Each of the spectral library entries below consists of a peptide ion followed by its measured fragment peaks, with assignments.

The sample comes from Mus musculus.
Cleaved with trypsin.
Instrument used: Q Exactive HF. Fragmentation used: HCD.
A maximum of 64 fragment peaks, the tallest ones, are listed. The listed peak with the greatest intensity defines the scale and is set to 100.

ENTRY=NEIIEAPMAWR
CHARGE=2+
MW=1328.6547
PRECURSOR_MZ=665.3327
Peak m/z | Int. (%) | label
:-: | :-: | :-:
120.081 | 83.9 | 
129.102 | 47.8 | 
130.086 | 16.8 | 
136.076 | 55.0 | 
143.118 | 15.9 | 
147.113 | 30.5 | 
157.134 | 32.1 | 
159.076 | 10.7 | 
159.091 | 18.8 | Imm-W
171.113 | 16.7 | 
173.092 | 12.1 | 
173.129 | 18.1 | 
175.119 | 50.0 | y1
183.113 | 15.8 | 
183.149 | 97.9 | 
185.128 | 12.1 | 
187.072 | 11.5 | 
187.108 | 10.9 | 
187.144 | 36.3 | 
197.128 | 28.3 | 
199.071 | 17.0 | 
199.180 | 23.6 | 
200.139 | 16.7 | 
201.123 | 69.0 | 
207.112 | 43.8 | 
211.144 | 72.9 | 
215.139 | 36.7 | 
216.098 | 38.3 | a2
225.123 | 29.5 | 
226.082 | 30.7 | b2-H2O
227.175 | 14.3 | 
228.134 | 20.7 | 
229.118 | 28.3 | 
233.164 | 19.2 | 
235.107 | 69.5 | 
242.150 | 70.6 | 
243.132 | 25.9 | 
244.093 | 100.0 | b2
244.164 | 14.4 | 
258.144 | 10.3 | 
261.160 | 11.8 | 
282.182 | 10.2 | 
294.181 | 18.8 | 
299.171 | 28.3 | 
300.156 | 15.9 | 
314.207 | 11.7 | 
330.185 | 11.2 | 
340.148 | 13.3 | b3-NH3
348.191 | 31.2 | 
357.176 | 66.7 | b3
365.217 | 14.7 | 
470.263 | 17.2 | b4
476.250 | 12.2 | 
573.295 | 20.0 | 
618.339 | 10.4 | 
660.328 | 36.5 | y5
731.365 | 42.8 | y6
804.401 | 53.1 | 
860.406 | 48.7 | y7
935.441 | 86.2 | 
973.491 | 68.7 | y8
1048.526 | 19.8 | 
1086.577 | 23.5 | y9
1145.581 | 24.5 | 
END
Probability correct: 99%

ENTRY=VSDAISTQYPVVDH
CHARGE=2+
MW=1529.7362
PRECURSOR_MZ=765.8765
Peak m/z | Int. (%) | label
:-: | :-: | :-:
120.081 | 52.7 | 
129.102 | 38.8 | 
136.076 | 62.1 | Imm-Y
141.102 | 16.4 | 
143.118 | 13.6 | 
147.076 | 19.7 | 
147.113 | 19.6 | 
156.077 | 45.9 | y1
157.134 | 25.0 | 
169.097 | 30.4 | b2-H2O
169.134 | 14.2 | 
175.119 | 20.2 | 
185.128 | 17.7 | 
185.165 | 15.1 | 
187.072 | 15.1 | 
187.108 | 31.3 | b2
197.129 | 26.6 | 
200.139 | 20.4 | 
201.123 | 23.7 | 
207.112 | 25.0 | 
213.160 | 13.0 | 
217.137 | 42.2 | 
228.134 | 21.1 | 
235.107 | 20.7 | 
240.098 | 16.7 | 
240.135 | 15.0 | 
245.132 | 14.4 | 
248.124 | 24.6 | 
253.093 | 14.2 | y2-H2O
258.108 | 15.2 | 
261.160 | 14.9 | 
271.104 | 50.5 | y2
274.103 | 56.4 | int SDA
284.123 | 41.2 | b3-H2O
288.135 | 57.4 | 
299.172 | 45.5 | 
302.134 | 70.2 | b3
306.144 | 25.3 | 
313.187 | 18.5 | 
318.109 | 14.8 | 
318.148 | 50.4 | 
321.155 | 16.4 | 
341.182 | 13.4 | 
345.179 | 24.4 | a4
349.150 | 22.1 | 
359.197 | 17.3 | 
360.192 | 12.7 | int YPV
370.171 | 39.6 | y3
373.172 | 64.8 | b4
375.204 | 19.3 | 
380.157 | 13.8 | 
387.188 | 41.7 | int SDAI
391.235 | 13.8 | 
411.224 | 40.9 | int PVVD
419.229 | 41.8 | 
420.226 | 18.6 | 
548.281 | 15.1 | y5-H2O
566.293 | 100.0 | y5
729.352 | 28.5 | y6
740.326 | 13.2 | 
840.393 | 13.2 | y7-NH3
986.391 | 14.1 | 
988.540 | 14.8 | 
1045.493 | 40.7 | y9
END
Probability correct: 99%

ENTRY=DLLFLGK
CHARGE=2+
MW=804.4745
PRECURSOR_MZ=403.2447
Peak m/z | Int. (%) | label
:-: | :-: | :-:
120.081 | 64.0 | Imm-F
129.018 | 1.7 | 
129.066 | 2.3 | 
129.102 | 12.7 | y1-H2O
130.065 | 2.7 | 
130.086 | 5.3 | y1-NH3
131.118 | 3.1 | 
136.076 | 4.7 | 
138.091 | 3.9 | 
141.102 | 13.6 | 
143.118 | 2.9 | int LG-CO
146.060 | 7.8 | 
147.113 | 7.7 | y1
156.102 | 5.8 | 
157.133 | 2.0 | 
159.092 | 2.3 | 
166.086 | 10.3 | 
169.097 | 3.7 | 
171.113 | 2.9 | int LG
173.129 | 1.6 | 
174.055 | 4.7 | 
175.119 | 3.0 | 
183.113 | 8.5 | 
184.097 | 3.3 | 
185.128 | 2.1 | 
186.087 | 1.7 | 
186.124 | 6.1 | y2-H2O
187.108 | 3.0 | y2-NH3
189.087 | 1.5 | 
191.118 | 1.9 | 
192.066 | 8.4 | 
197.129 | 1.6 | 
199.181 | 2.6 | 
201.123 | 100.0 | a2
203.066 | 3.2 | 
204.134 | 27.2 | y2
209.091 | 4.8 | 
215.139 | 2.5 | 
217.082 | 2.5 | 
218.153 | 1.6 | 
225.123 | 2.6 | 
229.118 | 11.6 | b2
233.165 | 15.7 | int LF-CO
242.150 | 7.0 | 
256.165 | 1.9 | 
261.159 | 12.0 | int LF
270.182 | 1.9 | 
275.603 | 1.7 | 
278.113 | 2.4 | 
284.107 | 2.5 | 
285.105 | 1.6 | 
288.203 | 1.7 | 
296.124 | 2.8 | 
296.196 | 1.5 | 
299.172 | 10.1 | 
317.218 | 18.8 | y3
339.060 | 1.6 | 
351.131 | 1.7 | 
353.217 | 1.8 | 
368.193 | 1.7 | 
384.264 | 3.3 | 
412.256 | 1.9 | 
464.287 | 13.0 | y4
577.371 | 15.2 | y5
END
Probability correct: 85%
Next best: DIIFAVK - 10%

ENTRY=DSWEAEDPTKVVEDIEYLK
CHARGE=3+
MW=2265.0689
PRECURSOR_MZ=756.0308
Peak m/z | Int. (%) | label
:-: | :-: | :-:
120.081 | 36.0 | 
129.102 | 38.0 | y1-H2O
130.051 | 8.0 | 
130.065 | 13.7 | 
130.086 | 12.0 | y1-NH3
132.081 | 9.5 | 
136.076 | 28.1 | Imm-Y
143.118 | 6.4 | 
147.113 | 16.4 | y1
150.058 | 13.6 | 
159.092 | 100.0 | Imm-W
169.134 | 4.8 | 
170.060 | 12.3 | 
171.113 | 8.3 | 
175.072 | 12.0 | a2
175.087 | 11.4 | 
175.119 | 6.0 | 
183.150 | 5.2 | 
185.165 | 6.9 | 
186.125 | 5.1 | 
187.087 | 9.1 | 
187.108 | 15.5 | 
187.144 | 12.2 | 
199.108 | 6.5 | 
201.087 | 4.7 | 
201.124 | 14.6 | 
203.067 | 6.5 | b2
214.119 | 6.7 | 
215.103 | 7.1 | 
215.140 | 8.9 | 
217.135 | 6.5 | 
229.119 | 10.3 | 
243.134 | 5.9 | 
245.129 | 10.3 | 
249.126 | 9.2 | 
260.197 | 13.0 | y2
276.102 | 8.4 | 
276.135 | 7.2 | 
299.104 | 5.2 | 
316.128 | 8.8 | 
316.166 | 13.8 | 
327.204 | 14.7 | int PTK
333.125 | 4.7 | 
334.176 | 18.9 | 
345.158 | 9.6 | 
350.150 | 9.7 | 
371.135 | 16.3 | b3-H2O
410.206 | 9.5 | 
423.261 | 10.3 | y3
625.249 | 5.9 | 
665.389 | 8.8 | y5
717.401 | 14.0 | y12++
775.410 | 5.2 | 
780.417 | 5.0 | y6
874.955 | 10.4 | y15++
909.447 | 10.0 | y7
922.361 | 6.1 | 
939.468 | 7.7 | y16++
1008.530 | 13.0 | y8
1035.449 | 6.9 | 
1107.591 | 9.8 | y9
1150.485 | 5.3 | 
1151.482 | 5.9 | 
1263.552 | 16.8 | 
END
Probability correct: 99%